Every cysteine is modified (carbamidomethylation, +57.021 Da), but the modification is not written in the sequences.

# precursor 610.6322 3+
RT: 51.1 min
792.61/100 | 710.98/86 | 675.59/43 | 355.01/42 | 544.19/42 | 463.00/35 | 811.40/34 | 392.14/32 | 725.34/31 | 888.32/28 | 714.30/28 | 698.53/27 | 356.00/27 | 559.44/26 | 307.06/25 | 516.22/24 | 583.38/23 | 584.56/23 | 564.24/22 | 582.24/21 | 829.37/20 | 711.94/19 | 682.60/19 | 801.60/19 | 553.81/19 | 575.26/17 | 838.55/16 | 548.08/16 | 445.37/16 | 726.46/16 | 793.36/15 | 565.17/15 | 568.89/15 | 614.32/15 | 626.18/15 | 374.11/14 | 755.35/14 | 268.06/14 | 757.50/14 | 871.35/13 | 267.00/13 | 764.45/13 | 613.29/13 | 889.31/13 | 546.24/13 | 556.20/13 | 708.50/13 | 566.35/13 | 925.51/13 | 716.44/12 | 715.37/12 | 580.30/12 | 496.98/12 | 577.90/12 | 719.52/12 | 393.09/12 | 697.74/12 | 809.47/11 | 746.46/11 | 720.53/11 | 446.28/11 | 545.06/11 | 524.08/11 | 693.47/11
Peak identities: y3 +AQR (374.11), y5 +AA (516.22), y6 +P (613.29), y7 +T (714.30), y8 +D (829.37), y14²⁺ (801.60), b3 +NNY (392.14), b5 +AY (626.18), b6 +V (725.34), b7 +Y (888.32), b12²⁺ (693.47), b14²⁺ +AA (764.45), y13-H2O²⁺ (710.98), b7-NH3 (871.35), b3 isotope (393.09), y7 isotope (715.37), b6 isotope (726.46), b7 isotope (889.31)
Putative IDs:
1) NNYAYVYLDTPAAAQR (firm, 99%)
Theoretical neutral mass: 1828.8744 Da; Backbone bonds with an ion: 12 of 15; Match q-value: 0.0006

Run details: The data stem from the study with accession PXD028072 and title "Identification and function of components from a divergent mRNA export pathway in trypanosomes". Species of origin: Trypanosoma cruzi Dm28c. Sample conditions: strain: Dm28c; treatment: pull-down bait TcSub2. The protease here was trypsin. Instrument: LTQ Orbitrap XL ETD. Low-resolution MS/MS; allow 0.5 m/z on fragment masses.